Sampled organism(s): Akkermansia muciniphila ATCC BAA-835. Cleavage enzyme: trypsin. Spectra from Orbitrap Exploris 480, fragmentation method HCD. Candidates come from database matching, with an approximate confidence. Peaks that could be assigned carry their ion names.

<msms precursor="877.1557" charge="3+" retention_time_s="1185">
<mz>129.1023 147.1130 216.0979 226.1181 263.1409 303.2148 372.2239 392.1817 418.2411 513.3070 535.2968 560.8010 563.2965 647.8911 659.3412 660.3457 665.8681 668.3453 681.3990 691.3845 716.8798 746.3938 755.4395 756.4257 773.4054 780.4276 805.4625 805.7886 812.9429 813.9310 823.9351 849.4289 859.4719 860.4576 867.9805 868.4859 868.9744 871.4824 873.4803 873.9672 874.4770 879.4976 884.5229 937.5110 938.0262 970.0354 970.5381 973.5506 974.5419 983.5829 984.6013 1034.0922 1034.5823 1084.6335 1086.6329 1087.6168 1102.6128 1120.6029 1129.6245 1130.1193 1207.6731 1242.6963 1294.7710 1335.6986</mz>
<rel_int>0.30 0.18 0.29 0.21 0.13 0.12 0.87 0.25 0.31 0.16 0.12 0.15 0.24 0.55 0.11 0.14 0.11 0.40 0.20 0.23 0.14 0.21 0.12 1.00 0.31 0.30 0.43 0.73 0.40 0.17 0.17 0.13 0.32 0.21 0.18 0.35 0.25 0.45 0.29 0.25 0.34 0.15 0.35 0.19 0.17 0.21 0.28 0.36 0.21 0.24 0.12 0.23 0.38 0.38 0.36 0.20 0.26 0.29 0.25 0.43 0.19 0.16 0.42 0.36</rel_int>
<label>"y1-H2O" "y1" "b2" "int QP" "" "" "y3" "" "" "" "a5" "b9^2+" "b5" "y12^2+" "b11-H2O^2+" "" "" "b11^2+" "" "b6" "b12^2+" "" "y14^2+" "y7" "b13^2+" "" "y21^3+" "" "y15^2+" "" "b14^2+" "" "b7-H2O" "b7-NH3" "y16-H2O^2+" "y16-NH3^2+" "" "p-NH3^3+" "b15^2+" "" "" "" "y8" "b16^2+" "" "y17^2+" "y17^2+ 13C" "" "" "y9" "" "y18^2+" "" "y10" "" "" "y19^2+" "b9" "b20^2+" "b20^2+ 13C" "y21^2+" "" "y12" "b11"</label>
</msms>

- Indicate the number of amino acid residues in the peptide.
  Residues: 23.

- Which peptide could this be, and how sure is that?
  TNPLHKWKDSQPLTVKPSSLPQK (very high)